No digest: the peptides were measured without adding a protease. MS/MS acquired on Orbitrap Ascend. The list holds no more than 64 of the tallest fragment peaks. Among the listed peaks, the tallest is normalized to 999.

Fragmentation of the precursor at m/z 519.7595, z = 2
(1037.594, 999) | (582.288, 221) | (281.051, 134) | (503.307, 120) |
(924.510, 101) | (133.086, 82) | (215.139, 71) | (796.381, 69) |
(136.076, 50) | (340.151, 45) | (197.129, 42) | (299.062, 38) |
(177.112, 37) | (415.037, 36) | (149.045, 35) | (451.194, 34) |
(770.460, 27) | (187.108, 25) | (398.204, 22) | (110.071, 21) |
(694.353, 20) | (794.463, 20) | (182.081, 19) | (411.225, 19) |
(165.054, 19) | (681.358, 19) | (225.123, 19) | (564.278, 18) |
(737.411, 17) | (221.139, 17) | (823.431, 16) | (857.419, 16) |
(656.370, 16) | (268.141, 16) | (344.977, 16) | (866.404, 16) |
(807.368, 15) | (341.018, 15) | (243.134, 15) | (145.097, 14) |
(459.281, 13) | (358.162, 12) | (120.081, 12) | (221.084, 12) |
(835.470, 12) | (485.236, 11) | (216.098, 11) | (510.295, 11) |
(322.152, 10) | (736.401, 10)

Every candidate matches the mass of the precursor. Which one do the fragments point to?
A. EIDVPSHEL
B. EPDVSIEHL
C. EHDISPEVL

A, namely EIDVPSHEL.

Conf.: 0.99
Fragment ions:
- y3+, 398.204
- y4+, 485.236
- y5+, 582.288
- y6+, 681.358
- y7+, 796.381
- b2+, 243.134
- b3+, 358.162
- y5-H2O+, 564.278
- b2-H2O+, 225.123
- b3-H2O+, 340.151
- a2+, 215.139
- int. PSH, 322.152
- int. PSHE, 451.194
- imm H, 110.071